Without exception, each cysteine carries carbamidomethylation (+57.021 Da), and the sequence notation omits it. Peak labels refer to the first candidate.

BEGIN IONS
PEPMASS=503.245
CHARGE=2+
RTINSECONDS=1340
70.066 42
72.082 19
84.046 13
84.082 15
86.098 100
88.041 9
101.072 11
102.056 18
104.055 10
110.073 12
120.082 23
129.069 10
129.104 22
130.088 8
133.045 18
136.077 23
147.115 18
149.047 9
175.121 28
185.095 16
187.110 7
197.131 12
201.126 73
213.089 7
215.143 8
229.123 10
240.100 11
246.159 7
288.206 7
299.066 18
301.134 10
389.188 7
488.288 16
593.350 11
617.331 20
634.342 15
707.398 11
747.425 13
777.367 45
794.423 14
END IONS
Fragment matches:
86.098  immonium L/I
201.126  a2
777.367  y6
175.121  y1
617.331  y5
102.056  immonium E
133.045  immonium C(cam)
488.288  y4
84.046  immonium E-H2O
229.123  b2
88.041  a1
288.206  y2
389.188  y6 2+
Possible sequences:
1. DLCEEALR	0.98
Modifications: only the fixed ones
Monoisotopic mass: 1004.4597 Da
Explained intensity: 49%
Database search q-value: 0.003
Organism: Homo sapiens
Observed mass: 1004.475 Da
Order not shown by the fragments: D1-L2, E5-A6

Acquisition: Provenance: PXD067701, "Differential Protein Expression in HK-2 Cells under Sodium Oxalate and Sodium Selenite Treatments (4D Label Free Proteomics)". Organism of origin: Homo sapiens. Sample details: strain: HK-2; material: cells; treatment: sodium oxalate. Proteins were proteolysed with trypsin. Spectra were recorded on Q Exactive using HCD fragmentation.